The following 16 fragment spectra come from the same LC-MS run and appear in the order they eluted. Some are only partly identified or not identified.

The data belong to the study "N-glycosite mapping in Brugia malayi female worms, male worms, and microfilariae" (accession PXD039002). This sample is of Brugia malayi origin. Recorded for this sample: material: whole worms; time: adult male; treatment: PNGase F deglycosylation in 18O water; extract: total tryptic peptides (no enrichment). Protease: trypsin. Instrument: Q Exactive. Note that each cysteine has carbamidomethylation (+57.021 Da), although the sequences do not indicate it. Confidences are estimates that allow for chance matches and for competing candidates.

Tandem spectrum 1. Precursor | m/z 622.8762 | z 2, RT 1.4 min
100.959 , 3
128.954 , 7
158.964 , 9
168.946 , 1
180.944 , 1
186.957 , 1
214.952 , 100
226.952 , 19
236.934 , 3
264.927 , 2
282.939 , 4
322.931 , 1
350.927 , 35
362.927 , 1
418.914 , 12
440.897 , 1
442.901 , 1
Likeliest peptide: unidentified

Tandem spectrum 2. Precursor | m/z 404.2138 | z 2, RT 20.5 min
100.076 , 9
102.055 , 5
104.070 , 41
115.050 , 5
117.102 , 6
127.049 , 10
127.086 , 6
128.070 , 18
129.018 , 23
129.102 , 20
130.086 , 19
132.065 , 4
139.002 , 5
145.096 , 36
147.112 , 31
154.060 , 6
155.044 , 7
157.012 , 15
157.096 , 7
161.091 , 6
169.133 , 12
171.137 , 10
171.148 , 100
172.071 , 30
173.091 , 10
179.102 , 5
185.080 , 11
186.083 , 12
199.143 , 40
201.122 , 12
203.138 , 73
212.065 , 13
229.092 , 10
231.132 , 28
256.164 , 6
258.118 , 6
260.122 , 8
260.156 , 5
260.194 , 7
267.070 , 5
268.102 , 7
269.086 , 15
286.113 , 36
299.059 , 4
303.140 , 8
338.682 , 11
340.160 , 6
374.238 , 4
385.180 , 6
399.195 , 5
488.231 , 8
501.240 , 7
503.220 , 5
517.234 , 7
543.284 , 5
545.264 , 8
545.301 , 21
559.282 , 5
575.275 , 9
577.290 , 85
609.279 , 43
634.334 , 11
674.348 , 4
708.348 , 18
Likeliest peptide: no confident match

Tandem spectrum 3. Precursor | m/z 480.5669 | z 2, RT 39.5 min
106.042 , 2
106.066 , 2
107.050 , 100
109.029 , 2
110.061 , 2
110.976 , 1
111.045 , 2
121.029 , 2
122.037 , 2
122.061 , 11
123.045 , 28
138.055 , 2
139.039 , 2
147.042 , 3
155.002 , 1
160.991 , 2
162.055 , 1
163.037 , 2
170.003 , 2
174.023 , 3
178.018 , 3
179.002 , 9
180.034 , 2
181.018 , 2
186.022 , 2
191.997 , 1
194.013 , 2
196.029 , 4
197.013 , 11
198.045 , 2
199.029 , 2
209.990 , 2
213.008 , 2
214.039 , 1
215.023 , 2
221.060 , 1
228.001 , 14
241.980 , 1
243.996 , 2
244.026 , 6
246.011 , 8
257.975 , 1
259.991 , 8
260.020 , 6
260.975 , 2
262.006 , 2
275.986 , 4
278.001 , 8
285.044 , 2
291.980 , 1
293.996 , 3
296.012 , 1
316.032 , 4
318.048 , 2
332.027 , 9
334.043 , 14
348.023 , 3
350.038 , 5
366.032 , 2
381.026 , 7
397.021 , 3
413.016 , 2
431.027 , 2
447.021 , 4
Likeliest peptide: none found

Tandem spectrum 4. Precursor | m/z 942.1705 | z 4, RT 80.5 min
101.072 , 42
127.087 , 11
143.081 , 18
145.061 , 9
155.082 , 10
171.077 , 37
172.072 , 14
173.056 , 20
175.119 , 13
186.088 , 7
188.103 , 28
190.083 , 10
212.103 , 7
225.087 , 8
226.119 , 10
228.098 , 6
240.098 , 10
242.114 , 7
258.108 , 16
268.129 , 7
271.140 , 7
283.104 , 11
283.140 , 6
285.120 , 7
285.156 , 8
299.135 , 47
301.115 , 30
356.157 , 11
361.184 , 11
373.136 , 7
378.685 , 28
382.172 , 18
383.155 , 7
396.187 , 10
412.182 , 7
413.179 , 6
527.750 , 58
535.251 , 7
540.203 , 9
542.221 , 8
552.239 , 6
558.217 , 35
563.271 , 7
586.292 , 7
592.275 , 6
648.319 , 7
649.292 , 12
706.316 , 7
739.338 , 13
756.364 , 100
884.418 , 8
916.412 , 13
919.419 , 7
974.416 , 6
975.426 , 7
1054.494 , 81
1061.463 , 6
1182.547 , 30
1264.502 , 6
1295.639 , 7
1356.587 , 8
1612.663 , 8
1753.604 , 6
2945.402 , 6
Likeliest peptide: no peptide assigned

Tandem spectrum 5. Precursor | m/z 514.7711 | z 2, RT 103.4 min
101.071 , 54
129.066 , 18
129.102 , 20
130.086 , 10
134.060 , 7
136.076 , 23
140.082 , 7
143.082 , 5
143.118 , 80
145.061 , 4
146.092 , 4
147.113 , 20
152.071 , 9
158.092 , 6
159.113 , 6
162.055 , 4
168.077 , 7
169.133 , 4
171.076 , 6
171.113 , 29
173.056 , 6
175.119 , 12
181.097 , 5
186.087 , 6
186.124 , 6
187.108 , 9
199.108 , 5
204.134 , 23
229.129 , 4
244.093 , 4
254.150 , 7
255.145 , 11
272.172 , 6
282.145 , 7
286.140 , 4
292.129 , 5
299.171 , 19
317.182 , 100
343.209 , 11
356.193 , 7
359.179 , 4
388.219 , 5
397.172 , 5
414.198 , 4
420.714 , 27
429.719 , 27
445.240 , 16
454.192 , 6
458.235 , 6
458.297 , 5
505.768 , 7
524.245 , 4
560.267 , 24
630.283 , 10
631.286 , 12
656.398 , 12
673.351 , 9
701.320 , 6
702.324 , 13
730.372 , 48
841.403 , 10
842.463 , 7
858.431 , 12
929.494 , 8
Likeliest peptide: unassigned

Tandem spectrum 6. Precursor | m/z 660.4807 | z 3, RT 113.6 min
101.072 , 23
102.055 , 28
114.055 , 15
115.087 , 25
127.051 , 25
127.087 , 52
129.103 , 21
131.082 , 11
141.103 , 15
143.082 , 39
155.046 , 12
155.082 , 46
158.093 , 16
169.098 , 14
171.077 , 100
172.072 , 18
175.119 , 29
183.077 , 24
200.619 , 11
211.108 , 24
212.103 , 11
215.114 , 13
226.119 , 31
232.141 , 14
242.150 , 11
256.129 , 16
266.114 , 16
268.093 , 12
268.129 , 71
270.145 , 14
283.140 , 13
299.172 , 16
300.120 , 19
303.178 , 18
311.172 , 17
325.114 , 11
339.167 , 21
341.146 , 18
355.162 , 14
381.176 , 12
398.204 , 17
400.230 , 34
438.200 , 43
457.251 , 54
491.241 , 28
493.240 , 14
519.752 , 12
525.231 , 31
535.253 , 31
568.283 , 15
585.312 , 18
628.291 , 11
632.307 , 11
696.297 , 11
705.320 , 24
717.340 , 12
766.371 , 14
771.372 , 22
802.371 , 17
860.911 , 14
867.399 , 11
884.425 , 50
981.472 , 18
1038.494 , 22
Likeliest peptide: none found

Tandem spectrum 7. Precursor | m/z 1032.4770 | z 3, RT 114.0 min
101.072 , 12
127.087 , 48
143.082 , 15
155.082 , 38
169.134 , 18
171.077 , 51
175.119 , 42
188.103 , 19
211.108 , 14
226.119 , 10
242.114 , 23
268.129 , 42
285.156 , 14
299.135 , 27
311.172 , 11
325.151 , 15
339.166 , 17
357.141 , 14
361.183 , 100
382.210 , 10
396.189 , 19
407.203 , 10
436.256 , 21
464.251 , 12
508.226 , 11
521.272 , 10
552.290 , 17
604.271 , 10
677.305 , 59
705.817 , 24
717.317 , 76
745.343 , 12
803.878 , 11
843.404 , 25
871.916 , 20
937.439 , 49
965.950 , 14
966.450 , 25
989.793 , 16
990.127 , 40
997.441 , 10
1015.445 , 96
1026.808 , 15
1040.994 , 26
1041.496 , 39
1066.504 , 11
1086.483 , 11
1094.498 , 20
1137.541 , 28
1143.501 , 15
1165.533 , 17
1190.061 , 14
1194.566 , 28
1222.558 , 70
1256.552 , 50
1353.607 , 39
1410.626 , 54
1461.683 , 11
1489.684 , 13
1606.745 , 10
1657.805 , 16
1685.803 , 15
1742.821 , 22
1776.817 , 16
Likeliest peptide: no reliable match

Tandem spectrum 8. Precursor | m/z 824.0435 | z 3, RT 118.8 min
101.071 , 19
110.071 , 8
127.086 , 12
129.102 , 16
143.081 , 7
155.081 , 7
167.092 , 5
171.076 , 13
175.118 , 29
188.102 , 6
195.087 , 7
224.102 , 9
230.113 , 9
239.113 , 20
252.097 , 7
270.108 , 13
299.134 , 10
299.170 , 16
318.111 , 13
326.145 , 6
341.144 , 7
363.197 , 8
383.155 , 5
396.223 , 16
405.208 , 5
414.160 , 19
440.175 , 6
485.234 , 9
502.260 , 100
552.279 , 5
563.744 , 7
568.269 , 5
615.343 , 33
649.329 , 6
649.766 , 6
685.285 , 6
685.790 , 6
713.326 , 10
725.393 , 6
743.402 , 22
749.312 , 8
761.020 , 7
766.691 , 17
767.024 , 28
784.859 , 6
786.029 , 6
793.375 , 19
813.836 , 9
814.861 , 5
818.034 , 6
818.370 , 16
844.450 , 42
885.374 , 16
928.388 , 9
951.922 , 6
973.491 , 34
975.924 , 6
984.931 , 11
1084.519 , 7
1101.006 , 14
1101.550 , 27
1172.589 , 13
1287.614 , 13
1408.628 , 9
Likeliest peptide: not identified

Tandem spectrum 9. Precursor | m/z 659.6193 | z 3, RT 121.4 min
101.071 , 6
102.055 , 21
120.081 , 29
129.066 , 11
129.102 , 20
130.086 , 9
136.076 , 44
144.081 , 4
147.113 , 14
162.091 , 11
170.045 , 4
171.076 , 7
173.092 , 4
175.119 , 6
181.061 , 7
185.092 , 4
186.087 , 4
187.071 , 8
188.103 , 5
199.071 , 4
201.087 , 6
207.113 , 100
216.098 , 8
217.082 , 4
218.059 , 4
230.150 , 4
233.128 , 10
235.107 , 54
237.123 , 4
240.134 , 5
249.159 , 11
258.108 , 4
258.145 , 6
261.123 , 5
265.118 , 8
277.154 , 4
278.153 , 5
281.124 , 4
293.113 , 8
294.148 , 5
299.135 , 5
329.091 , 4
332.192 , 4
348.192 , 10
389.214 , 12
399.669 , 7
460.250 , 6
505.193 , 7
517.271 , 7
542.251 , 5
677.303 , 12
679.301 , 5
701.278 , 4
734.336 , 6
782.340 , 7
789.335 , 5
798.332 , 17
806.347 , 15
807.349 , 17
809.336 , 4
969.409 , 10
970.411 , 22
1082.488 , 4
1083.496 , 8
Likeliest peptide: NTTYEAEAGELPYEDM[+15.9949]K, 0.90
Protein match: BMA-UNC-87, isoform b (Bma-unc-87, A0A5S6PJF5) | Protein positions: 306-322 | Order taken from the database: N1-T2, T3-E7, A8-L11, Y13-D15
Labelled peaks:
- 136.076: imm Y
- 102.055: imm E
- 129.102: y1-H2O
- 798.332: y6
- 147.113: y1
- 130.086: y1-NH3
- 216.098: b2
- 399.669: y6^2
- 734.336: y6-CH4SO
- 294.148: y2
- 188.103: a2
- 299.135: b3-H2O
- 809.336: b7
- 199.071: b2-NH3
- 701.278: y5
- 230.150: y2-CH4SO
Likely interfering peptide: SFLYECGAGGQK, 2+, precursor 658.80. Ions: b2 235.107, y3 332.192, b3 348.192, y4 389.214, y5 460.250, y6 517.271, y7 677.303, y8 806.347, y9 969.409, y10 1082.488

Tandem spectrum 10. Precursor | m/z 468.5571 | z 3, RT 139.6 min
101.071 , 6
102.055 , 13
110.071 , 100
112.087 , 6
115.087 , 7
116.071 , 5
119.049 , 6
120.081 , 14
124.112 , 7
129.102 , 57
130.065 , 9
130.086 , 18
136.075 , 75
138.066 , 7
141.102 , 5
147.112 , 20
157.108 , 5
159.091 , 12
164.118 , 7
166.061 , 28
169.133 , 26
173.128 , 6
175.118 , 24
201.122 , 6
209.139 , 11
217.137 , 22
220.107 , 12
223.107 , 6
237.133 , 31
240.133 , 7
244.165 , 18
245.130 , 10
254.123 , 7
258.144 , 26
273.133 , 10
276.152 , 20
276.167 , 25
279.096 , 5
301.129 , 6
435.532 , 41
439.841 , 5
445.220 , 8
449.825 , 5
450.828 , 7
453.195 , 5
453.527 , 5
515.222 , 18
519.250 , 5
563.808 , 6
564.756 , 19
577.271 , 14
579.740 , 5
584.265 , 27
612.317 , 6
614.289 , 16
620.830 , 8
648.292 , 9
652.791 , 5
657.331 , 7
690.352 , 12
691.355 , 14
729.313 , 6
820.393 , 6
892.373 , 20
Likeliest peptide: VHYDVNREDEK, 0.95
Order taken from the database: Y3-D4, N6-D9
Labelled peaks:
- 110.071: imm H
- 136.075: imm Y
- 129.102: y1-H2O
- 435.532: y10^3
- 237.133: b2
- 584.265: y9^2
- 258.144: y2-H2O
- 276.152: y2
- 147.112: y1
- 564.756: b9^2
- 515.222: b4
- 130.086: y1-NH3
- 614.289: b5
- 102.055: imm E
- 209.139: a2
- 273.133: internal HY-CO
- 130.065: y2-NH3^2
- 445.220: y7^2
- 301.129: internal HY
- 112.087: imm R-NH3
- 279.096: internal YD
- 652.791: y10^2

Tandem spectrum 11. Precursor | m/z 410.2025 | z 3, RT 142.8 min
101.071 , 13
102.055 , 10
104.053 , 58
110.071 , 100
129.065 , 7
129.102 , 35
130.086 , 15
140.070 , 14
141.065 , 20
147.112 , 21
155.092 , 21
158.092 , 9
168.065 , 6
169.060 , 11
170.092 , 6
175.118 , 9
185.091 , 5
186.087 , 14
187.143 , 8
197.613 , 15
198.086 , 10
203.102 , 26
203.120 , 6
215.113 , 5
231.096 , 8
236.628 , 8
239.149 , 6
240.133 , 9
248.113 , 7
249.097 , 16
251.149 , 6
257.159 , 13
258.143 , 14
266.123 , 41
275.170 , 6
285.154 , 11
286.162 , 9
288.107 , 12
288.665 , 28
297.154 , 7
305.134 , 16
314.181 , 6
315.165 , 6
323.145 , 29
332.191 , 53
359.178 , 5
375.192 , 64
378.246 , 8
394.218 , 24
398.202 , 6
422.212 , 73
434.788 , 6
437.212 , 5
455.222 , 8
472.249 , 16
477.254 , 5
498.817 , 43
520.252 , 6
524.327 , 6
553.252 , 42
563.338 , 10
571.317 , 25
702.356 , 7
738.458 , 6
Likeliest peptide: no reliable match

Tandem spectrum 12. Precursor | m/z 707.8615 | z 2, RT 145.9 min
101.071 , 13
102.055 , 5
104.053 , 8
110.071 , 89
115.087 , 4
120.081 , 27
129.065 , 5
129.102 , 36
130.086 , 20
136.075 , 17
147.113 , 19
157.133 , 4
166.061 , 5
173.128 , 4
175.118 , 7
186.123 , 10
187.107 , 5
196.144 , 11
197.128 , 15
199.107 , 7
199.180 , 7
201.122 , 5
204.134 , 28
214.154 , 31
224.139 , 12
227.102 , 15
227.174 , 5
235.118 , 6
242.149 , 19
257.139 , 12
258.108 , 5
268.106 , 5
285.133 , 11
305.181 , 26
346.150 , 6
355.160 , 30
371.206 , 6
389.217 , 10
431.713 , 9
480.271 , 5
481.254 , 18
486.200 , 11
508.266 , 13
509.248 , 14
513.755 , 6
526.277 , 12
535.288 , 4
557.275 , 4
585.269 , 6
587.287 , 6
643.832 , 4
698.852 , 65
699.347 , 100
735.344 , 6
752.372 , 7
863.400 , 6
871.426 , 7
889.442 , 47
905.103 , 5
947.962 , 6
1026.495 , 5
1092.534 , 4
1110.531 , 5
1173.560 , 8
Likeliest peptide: QLFHPEQMVTGK, 0.99
Protein match: Tubulin alpha chain (Bm2748, A0A4E9EU60) | Protein positions: 84-95 | Order taken from the database: P5-E6, M8-V9
Labelled peaks:
- 699.347: precursor-NH3^2
- 110.071: imm H
- 698.852: precursor-H2O^2
- 889.442: y8
- 129.102: y1-H2O
- 214.154: a2
- 355.160: internal PEQ
- 204.134: y2
- 120.081: imm F
- 305.181: y3
- 130.086: y1-NH3
- 147.113: y1
- 242.149: b2
- 227.102: internal PE
- 509.248: b4-NH3
- 508.266: b4-H2O
- 101.071: a1
- 526.277: b4
- 257.139: internal FH-CO
- 224.139: b2-H2O
- 285.133: internal FH
- 486.200: internal PEQM
- 389.217: b3
- 186.123: y2-H2O
- 431.713: b7-H2O^2
- 104.053: imm M
- 1173.560: y10
- 199.107: internal PE-CO
- 752.372: b6
- 871.426: y8-H2O
- 371.206: b3-H2O
- 735.344: b6-NH3
- 587.287: y10^2
- 235.118: internal HP
- 585.269: internal PEQMV
- 863.400: b7-NH3
- 513.755: y9^2
- 102.055: imm E
- 187.107: y2-NH3
- 1026.495: y9
- 201.122: internal VT
- 258.108: internal EQ
- 1110.531: b9
- 1092.534: b9-H2O
- 173.128: internal VT-CO
- 535.288: y5
- 643.832: y11^2

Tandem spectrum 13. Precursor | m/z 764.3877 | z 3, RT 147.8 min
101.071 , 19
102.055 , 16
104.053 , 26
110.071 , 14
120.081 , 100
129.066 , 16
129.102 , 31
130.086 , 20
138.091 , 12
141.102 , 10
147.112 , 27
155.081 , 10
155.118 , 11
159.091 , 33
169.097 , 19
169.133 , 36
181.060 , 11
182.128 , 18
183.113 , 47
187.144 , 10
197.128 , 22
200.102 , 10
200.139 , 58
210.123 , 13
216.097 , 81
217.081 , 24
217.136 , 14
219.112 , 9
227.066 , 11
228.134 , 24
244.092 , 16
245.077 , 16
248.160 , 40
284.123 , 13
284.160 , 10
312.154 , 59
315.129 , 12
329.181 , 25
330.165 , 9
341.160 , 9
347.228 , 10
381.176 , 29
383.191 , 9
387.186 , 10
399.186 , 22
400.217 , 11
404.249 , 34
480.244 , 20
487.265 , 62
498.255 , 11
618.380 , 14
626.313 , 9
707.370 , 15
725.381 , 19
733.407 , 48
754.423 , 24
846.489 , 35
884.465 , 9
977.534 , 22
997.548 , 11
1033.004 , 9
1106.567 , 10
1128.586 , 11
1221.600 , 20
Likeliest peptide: unassigned

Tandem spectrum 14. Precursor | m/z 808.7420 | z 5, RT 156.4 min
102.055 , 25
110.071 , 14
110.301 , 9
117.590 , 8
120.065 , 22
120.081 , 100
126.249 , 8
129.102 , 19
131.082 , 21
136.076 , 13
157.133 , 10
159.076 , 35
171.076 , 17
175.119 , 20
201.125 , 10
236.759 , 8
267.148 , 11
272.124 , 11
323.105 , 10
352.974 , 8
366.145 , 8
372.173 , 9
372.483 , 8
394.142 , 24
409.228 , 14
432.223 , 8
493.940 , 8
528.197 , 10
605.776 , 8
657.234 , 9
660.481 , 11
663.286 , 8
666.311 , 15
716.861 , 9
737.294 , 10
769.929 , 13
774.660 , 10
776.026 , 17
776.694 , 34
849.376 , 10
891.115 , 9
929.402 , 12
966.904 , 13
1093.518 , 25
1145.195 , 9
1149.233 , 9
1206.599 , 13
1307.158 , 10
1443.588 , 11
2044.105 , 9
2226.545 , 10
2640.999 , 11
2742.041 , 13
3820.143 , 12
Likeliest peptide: no peptide assigned

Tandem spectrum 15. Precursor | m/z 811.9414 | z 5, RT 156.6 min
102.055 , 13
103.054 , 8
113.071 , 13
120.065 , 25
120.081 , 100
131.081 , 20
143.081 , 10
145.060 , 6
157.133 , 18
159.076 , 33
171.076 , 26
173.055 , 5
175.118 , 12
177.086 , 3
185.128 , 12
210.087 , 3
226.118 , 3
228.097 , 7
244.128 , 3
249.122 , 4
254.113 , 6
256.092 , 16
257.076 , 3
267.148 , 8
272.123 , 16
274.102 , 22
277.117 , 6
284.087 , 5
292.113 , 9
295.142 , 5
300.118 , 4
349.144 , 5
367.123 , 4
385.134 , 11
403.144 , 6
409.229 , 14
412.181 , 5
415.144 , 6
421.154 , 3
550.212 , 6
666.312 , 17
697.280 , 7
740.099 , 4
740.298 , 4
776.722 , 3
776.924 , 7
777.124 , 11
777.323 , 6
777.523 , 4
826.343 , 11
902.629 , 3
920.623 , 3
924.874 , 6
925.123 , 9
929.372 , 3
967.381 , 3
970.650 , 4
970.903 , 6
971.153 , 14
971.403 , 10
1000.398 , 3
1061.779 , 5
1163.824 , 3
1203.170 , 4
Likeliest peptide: no confident match

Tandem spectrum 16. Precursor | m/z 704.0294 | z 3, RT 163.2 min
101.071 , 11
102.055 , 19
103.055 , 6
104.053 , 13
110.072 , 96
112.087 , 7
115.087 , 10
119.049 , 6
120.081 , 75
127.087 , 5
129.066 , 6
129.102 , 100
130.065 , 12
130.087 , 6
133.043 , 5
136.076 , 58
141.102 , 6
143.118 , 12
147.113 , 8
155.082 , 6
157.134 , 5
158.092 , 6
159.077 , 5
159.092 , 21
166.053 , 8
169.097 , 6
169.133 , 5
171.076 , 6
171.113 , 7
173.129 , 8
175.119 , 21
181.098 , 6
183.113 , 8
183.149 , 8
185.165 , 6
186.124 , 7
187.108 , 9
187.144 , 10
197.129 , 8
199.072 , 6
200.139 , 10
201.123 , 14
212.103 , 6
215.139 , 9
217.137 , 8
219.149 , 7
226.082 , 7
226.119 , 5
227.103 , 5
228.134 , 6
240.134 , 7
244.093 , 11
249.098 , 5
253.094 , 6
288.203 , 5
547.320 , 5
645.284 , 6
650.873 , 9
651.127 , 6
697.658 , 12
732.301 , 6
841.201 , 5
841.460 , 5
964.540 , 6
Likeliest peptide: unidentified